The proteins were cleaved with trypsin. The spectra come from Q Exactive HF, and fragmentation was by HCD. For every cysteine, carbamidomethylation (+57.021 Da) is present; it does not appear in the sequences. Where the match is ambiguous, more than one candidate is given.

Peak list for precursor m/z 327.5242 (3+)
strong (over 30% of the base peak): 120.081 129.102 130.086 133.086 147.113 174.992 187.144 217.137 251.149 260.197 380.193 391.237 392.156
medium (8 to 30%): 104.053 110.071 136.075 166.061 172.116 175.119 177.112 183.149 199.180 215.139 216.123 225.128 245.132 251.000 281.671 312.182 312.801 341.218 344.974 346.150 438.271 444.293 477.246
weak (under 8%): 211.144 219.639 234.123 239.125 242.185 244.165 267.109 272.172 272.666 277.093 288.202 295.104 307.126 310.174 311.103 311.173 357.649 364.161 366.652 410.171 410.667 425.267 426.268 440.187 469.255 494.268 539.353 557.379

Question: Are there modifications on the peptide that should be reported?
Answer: The answer is no.

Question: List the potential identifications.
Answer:
- IHEPIMLK - 0.99

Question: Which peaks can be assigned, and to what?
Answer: 147.113 [y1 +K]; 260.197 [y2 +L]; 391.237 [y3 +M]; 251.149 [b2 +IH]; 380.193 [b3 +E]; 477.246 [b4 +P]; 239.125 [b4²⁺]; 129.102 [y1-H2O]; 130.086 [y1-NH3]; 242.185 [y2-H2O]; 346.150 [internal-HEP-H2O]; 364.161 [internal-HEP]; 104.053 [M immonium]; 110.071 [H immonium]

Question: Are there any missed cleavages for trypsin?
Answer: No missed sites.

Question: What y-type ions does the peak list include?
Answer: y1, y2 and y3.

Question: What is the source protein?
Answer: Eukaryotic translation initiation factor 3 subunit A (EIF3A, Q14152), residues 46 to 53.